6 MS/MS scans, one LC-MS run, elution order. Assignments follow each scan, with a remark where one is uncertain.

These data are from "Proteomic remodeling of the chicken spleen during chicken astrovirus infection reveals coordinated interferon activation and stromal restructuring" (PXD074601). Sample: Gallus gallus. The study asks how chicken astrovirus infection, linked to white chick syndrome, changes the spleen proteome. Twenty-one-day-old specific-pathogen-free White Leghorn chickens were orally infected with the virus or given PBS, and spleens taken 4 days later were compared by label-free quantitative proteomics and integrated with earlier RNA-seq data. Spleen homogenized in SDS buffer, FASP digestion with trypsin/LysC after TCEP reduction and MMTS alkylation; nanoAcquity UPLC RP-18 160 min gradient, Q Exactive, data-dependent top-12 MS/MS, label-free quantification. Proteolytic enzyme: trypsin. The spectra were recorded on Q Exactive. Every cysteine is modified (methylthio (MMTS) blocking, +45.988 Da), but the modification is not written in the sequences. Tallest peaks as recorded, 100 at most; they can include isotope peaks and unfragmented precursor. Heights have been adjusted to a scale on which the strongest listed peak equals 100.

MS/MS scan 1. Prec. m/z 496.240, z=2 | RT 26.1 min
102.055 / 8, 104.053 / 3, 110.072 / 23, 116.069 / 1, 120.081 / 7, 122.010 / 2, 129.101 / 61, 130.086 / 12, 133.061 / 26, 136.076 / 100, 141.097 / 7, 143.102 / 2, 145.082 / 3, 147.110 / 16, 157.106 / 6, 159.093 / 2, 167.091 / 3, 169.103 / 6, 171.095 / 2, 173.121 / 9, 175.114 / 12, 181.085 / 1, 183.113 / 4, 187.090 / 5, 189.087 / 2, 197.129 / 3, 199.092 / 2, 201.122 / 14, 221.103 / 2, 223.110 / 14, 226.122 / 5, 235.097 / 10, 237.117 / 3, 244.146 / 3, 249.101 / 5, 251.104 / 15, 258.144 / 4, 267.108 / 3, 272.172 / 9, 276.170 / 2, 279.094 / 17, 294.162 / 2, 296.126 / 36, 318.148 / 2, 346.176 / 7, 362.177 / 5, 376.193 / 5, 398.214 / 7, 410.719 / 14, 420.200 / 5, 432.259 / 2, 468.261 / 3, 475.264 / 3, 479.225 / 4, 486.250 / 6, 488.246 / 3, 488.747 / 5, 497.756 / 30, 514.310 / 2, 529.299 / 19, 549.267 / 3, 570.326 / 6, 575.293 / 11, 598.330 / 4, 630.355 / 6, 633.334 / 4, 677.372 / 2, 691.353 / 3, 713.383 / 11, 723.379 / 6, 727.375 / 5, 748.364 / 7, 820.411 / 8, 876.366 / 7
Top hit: no reliable match

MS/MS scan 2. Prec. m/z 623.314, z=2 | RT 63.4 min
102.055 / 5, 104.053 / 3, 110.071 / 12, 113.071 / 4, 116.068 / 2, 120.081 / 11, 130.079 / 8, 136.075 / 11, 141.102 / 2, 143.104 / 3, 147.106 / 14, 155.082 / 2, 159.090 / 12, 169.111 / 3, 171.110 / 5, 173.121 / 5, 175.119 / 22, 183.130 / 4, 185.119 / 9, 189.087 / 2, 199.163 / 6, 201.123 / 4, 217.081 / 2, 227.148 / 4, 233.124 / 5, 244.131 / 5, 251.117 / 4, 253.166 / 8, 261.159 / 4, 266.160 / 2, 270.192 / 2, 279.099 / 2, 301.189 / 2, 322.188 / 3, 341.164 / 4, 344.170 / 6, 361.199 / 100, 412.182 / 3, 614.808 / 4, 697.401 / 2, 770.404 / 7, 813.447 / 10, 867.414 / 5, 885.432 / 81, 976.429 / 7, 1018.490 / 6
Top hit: LREELEDWR, possible
Assignments:
ion	m/z
y_1	175.12
y_2	361.20
y_7	976.43
b_2	270.19
b_6	770.40
b_7	885.43
y_2-NH3	344.17
b_2-NH3	253.17
b_7-H2O	867.41
imm E	102.06
imm W	159.09

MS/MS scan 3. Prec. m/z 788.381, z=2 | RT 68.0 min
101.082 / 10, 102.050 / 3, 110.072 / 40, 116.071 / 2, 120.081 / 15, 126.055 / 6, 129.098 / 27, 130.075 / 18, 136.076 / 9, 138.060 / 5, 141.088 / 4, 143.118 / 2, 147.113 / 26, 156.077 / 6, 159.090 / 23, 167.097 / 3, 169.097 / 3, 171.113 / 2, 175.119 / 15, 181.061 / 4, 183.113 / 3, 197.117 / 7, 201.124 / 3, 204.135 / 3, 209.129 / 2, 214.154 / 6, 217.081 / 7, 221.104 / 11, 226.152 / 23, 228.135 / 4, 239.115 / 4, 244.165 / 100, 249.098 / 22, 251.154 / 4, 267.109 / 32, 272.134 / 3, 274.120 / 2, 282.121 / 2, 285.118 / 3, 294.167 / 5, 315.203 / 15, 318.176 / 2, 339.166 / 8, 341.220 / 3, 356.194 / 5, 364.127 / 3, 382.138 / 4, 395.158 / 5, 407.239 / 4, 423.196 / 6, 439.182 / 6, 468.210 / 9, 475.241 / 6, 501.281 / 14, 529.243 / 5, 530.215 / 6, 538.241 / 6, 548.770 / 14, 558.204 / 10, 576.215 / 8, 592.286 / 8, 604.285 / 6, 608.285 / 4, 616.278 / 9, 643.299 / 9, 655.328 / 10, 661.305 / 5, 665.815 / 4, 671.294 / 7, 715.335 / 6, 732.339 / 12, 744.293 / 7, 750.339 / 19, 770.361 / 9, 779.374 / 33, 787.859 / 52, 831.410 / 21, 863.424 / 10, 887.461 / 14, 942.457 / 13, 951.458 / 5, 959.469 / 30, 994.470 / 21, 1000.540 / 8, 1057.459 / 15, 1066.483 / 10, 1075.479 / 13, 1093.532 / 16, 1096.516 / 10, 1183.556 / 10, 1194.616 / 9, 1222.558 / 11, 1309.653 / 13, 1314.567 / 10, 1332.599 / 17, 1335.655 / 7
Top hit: unknown

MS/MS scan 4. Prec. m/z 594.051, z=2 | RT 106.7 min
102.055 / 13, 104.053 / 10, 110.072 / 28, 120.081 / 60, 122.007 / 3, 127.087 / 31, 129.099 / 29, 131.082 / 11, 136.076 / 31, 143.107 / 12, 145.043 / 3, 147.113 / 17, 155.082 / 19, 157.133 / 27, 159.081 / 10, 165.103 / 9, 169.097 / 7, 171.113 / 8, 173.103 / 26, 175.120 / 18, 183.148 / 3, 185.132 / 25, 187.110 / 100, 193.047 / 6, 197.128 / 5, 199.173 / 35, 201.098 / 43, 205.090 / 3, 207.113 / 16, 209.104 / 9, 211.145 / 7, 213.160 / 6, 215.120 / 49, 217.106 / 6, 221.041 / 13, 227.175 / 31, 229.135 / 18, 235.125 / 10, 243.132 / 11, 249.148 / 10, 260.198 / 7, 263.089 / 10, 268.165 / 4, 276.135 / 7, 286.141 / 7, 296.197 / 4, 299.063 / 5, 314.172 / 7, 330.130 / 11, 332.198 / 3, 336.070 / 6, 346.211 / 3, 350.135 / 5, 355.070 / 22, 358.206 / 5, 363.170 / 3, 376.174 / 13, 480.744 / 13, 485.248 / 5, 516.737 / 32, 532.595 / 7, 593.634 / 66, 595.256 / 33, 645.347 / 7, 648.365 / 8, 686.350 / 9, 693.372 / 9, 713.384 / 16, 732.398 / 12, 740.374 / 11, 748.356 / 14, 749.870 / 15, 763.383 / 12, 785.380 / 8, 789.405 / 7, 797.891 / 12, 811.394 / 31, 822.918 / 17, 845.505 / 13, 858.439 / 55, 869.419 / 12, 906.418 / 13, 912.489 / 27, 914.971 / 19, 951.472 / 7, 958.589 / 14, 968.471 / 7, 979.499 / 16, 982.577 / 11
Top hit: unassigned

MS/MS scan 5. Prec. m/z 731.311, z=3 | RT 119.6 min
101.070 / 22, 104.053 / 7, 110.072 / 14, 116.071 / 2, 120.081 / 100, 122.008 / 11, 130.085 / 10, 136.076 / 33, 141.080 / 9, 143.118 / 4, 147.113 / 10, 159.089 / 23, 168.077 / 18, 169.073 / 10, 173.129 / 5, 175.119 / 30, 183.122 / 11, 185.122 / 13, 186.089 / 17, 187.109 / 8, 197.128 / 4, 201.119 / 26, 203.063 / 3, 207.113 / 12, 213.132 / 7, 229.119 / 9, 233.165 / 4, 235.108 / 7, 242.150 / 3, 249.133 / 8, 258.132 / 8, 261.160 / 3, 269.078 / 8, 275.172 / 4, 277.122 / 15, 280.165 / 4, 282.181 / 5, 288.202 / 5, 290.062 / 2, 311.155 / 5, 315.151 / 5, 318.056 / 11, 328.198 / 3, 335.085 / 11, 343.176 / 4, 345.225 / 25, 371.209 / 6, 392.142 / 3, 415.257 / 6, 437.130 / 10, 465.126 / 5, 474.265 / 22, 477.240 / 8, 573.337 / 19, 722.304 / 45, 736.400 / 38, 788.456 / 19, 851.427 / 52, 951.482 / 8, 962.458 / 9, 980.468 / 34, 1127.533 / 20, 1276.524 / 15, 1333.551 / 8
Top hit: unknown

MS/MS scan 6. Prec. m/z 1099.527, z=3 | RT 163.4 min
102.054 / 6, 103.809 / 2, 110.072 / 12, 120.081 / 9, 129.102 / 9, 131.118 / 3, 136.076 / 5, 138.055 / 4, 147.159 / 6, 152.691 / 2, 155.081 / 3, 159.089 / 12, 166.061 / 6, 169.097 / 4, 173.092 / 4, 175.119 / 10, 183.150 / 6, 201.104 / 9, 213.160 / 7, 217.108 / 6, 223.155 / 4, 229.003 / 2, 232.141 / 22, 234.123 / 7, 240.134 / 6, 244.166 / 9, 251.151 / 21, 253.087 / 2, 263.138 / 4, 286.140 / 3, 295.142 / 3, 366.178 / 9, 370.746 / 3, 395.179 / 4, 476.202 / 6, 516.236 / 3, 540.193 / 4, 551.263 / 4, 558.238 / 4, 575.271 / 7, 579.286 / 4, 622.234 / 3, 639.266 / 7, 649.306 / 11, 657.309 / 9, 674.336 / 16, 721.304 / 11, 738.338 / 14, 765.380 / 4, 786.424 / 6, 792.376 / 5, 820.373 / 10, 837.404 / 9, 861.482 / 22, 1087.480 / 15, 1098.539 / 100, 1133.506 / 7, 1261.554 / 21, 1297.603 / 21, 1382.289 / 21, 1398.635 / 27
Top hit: no reliable match